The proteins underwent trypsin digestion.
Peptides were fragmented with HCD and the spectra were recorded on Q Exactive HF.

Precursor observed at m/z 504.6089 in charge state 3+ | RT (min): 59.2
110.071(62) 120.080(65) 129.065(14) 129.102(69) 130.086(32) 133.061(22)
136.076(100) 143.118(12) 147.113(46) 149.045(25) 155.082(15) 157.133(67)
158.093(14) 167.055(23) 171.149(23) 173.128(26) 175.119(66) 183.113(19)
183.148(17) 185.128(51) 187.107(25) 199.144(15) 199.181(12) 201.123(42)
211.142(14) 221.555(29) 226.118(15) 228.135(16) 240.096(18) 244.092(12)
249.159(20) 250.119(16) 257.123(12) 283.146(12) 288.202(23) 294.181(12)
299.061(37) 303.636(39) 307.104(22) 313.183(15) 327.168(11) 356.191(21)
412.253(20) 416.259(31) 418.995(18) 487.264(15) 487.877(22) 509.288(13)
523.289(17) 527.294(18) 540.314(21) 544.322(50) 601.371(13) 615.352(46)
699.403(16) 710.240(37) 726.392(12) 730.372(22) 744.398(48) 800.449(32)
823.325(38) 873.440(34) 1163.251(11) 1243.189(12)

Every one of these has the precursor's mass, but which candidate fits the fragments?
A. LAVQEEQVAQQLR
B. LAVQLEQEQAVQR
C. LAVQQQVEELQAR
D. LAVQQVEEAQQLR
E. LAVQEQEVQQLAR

The peptide is LAVQQVEEAQQLR (D). The b and y ion matches total 7 for A, 4 for B, 4 for C, 10 for D and 4 for E.

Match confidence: confident, 99%
What each peak is: [(157.133, "a2"), (158.093, "y1-17"), (175.119, "y1"), (185.128, "b2"), (288.202, "y2"), (356.191, "int. VQQ"), (412.253, "b4"), (416.259, "y3"), (523.289, "b5-17"), (527.294, "y4-17"), (540.314, "b5"), (544.322, "y4"), (615.352, "y5"), (726.392, "y6-18"), (744.398, "y6"), (873.440, "y7")]